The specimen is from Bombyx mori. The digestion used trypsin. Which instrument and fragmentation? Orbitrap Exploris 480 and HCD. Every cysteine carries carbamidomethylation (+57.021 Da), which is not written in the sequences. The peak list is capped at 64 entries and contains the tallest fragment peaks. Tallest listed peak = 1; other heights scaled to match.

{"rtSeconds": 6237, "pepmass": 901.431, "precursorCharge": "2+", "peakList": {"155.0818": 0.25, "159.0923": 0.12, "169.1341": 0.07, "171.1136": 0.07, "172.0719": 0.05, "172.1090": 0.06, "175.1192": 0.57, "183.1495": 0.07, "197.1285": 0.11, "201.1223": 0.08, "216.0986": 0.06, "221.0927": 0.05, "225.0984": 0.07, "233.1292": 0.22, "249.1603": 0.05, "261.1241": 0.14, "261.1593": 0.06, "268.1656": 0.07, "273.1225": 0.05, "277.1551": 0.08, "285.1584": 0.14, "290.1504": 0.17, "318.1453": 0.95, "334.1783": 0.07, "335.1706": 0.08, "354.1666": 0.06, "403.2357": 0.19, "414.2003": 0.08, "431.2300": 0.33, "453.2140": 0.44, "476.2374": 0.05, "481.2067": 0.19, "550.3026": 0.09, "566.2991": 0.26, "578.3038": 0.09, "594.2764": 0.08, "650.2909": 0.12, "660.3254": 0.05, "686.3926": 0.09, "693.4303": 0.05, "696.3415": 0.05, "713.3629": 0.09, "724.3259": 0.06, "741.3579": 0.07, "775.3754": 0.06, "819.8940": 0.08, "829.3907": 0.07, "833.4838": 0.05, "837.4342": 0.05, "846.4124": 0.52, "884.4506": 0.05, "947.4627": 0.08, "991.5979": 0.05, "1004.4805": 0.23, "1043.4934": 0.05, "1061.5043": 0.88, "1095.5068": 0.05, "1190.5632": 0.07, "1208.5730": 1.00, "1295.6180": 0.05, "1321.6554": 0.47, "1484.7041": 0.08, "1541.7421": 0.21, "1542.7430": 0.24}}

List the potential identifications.
YPGYLFGGTPVSSWDR
Probability correct: 0.99
Could also be: n/a

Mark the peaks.
internal PG = 155.0818, imm(W) = 159.0923, internal PV-CO = 169.1341, y1 = 175.1192, internal PV = 197.1285, internal GGT = 216.0986, internal GY = 221.0927, a2 = 233.1292, internal YL-CO = 249.1603, b2 = 261.1241, internal LF = 261.1593, y2-NH3 = 273.1225, internal YL = 277.1551, b3 = 318.1453, internal GYL = 334.1783, internal PGYL = 431.2300, a4 = 453.2140, b4 = 481.2067, y5 = 650.2909, a6 = 713.3629, b6 = 741.3579, y15²⁺ = 819.8940, y7-NH3 = 829.3907, y7 = 846.4124, y8 = 947.4627, y9 = 1004.4805, y10-H2O = 1043.4934, y10 = 1061.5043, y11-H2O = 1190.5632, y11 = 1208.5730, y12 = 1321.6554, y14 = 1541.7421, y14 isotope = 1542.7430

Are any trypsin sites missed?
Zero missed sites.

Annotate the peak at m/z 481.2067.
m/z 481.2067 is labelled b4, which refers to the first 4 residues (YPGY), charge 1+.

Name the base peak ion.
m/z 1208.5730 represents y11, namely the last 11 residues (FGGTPVSSWDR), charge 1+.

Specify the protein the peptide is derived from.
RRM domain-containing protein (692349, A0A8R2C7B0), residues 5 to 20.